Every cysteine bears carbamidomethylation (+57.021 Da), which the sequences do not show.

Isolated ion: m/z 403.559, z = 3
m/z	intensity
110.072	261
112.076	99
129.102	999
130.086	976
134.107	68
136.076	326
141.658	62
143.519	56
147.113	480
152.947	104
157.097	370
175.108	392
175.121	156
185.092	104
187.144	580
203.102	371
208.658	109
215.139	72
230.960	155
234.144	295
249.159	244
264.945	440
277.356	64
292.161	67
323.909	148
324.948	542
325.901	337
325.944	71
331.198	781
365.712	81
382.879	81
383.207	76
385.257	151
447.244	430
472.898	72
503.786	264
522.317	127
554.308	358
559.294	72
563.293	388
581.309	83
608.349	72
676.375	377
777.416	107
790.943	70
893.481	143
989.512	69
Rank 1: TTIYKRDPSK, probability 99%
Mods: none
Formula: C53H89N15O17
Explained intensity: 63%
Backbone bonds with an ion: 7 of 9
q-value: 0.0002
From protein: Proliferation-associated protein 2G4 (PA2G4, Q9UQ80)
Neutral mass: 1207.655 Da
Annotated peaks:
y1-H2O+	129.102
y1-NH3+	130.086
imm Y	136.076
y1+	147.113
y3-H2O++	157.097
a2+	175.108
b2-H2O+	185.092
int(TI-CO)	187.144
b2+	203.102
int(TI)	215.139
y2+	234.144
y3+	331.198
y6++	365.712
y7++	447.244
y8++	503.786
y9++	554.308
int(YKRD)	563.293
y7+	893.481

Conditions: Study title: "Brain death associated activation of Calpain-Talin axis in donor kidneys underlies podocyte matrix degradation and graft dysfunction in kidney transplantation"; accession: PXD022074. The sample material stems from Homo sapiens. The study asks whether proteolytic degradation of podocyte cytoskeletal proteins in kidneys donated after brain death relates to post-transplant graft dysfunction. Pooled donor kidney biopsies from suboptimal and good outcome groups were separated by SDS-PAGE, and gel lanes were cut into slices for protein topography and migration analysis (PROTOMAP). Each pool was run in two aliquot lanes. Sample details: run type: fraction series; material: kidney cortex biopsy, pooled; fraction: gel slice 14. Proteins were proteolysed with trypsin. The measurements were made on Q Exactive HF.